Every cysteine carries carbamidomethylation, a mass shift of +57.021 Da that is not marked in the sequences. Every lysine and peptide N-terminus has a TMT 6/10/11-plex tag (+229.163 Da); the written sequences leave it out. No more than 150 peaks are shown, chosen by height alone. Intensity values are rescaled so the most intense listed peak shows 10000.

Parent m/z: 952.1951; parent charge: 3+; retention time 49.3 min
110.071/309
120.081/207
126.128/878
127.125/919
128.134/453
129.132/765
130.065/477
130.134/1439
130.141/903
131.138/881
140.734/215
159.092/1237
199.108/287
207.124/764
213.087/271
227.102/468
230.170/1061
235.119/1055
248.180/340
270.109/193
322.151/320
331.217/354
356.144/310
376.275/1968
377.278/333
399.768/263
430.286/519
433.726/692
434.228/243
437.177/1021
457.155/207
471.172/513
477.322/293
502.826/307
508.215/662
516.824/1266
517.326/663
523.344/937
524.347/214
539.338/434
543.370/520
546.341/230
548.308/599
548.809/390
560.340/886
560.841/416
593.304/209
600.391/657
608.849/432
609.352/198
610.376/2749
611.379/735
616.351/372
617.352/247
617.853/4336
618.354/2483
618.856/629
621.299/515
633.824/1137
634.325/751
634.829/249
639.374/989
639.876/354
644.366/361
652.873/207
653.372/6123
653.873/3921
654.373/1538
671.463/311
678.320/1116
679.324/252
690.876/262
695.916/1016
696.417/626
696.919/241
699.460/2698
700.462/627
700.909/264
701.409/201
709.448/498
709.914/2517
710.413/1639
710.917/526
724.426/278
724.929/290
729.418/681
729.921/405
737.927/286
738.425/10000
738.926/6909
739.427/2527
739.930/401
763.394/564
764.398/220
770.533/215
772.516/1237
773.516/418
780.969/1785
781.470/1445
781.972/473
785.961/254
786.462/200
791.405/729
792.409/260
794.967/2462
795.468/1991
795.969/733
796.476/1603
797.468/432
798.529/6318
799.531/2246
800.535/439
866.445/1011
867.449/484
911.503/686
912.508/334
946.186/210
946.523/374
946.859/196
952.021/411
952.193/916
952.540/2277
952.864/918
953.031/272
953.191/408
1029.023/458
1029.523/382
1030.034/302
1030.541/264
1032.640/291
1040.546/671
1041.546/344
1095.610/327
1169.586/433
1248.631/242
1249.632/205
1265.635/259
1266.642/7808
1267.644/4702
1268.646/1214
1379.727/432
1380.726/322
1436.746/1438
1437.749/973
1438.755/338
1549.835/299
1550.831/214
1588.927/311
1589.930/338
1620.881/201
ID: TVLGVVPHSDALGLPEEDSVSFK (confidence 0.99)
Modified residues: only the fixed ones
Monoisotopic mass: 2853.5530 Da
Error: +3.7 ppm
Share of listed intensity explained: 80%
Backbone bonds with an ion: 20 of 22
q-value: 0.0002
Protein: Cobyric acid synthase (cobQ, A0A6P1ZC27)
Taxon: Oceanidesulfovibrio marinus
Neutral mass: 2853.563 Da
Marked peaks:
- y1, 376.275
- y2, 523.344
- y3, 610.376
- y4, 709.448
- y6, 911.503
- y7, 1040.546
- y8, 1169.586
- y9, 1266.642
- y9(2+), 633.824
- y10, 1379.727
- y11, 1436.746
- y12, 1549.835
- y13, 1620.881
- y17(2+), 1029.023
- b1, 331.217
- b2, 430.286
- b3, 543.370
- b4, 600.391
- b5, 699.460
- b6, 798.529
- b8, 1032.640
- b8(2+), 516.824
- b9(2+), 560.340
- b10(2+), 617.853
- b11(2+), 653.372
- b12(2+), 709.914
- b13(2+), 738.425
- b14, 1588.927
- b14(2+), 794.967
- y9-H2O, 1248.631
- b10-H2O(2+), 608.849
- b11-H2O(2+), 644.366
- b12-H2O(2+), 700.909
- b13-H2O(2+), 729.418
- b14-H2O(2+), 785.961
- a5, 671.463
- a6, 770.533
- parent-H2O(3+), 946.186
- parent(3+), 952.193
- internal-PE-CO, 199.108
- internal-PH-CO, 207.124
- internal-PE, 227.102
- internal-PH, 235.119
- internal-PHS, 322.151
- internal-PEE, 356.144
- internal-PHSD, 437.177
- internal-PEED, 471.172
- internal-PHSDA, 508.215
- internal-PHSDAL, 621.299
- immonium H, 110.071
- immonium F, 120.081
- intact tag, 230.170
- tag reporter, 126.128
- tag reporter, 127.125
- tag reporter, 128.134
- tag reporter, 129.132
- tag reporter, 130.134
- tag reporter, 130.141
- tag reporter, 131.138
- y1+i, 377.278
- b8(2+)+i, 517.326
- y2+i, 524.347
- b9(2+)+i, 560.841
- b10-H2O(2+)+i, 609.352
- y3+i, 611.379
- b10(2+)+i, 618.354
- b10(2+)+2i, 618.856
- y9(2+)+i, 634.325
- y9(2+)+2i, 634.829
- b11(2+)+i, 653.873
- b11(2+)+2i, 654.373
- b5+i, 700.462
- b12-H2O(2+)+i, 701.409
- b12(2+)+i, 710.413
- b12(2+)+2i, 710.917
- b13-H2O(2+)+i, 729.921
- b13(2+)+i, 738.926
- b13(2+)+2i, 739.427
- b13(2+)+3i, 739.930
- b14-H2O(2+)+i, 786.462
- b14(2+)+i, 795.468
- b14(2+)+2i, 795.969
- b6+i, 799.531
- b6+2i, 800.535
- y6+i, 912.508
- parent-H2O(3+)+i, 946.523
- parent-H2O(3+)+2i, 946.859
- y17(2+)+i, 1029.523
- y7+i, 1041.546
- y9-H2O+i, 1249.632
- y9+i, 1267.644
- y9+2i, 1268.646
- y10+i, 1380.726
- y11+i, 1437.749
- y11+2i, 1438.755
- y12+i, 1550.831
- b14+i, 1589.930

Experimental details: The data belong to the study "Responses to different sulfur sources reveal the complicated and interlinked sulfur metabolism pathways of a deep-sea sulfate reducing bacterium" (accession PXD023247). organism=Oceanidesulfovibrio marinus. Sample details: run type: fraction series; strain: CS1; material: cells. The proteins underwent trypsin digestion. Fragmentation: HCD; instrument: Q Exactive Plus.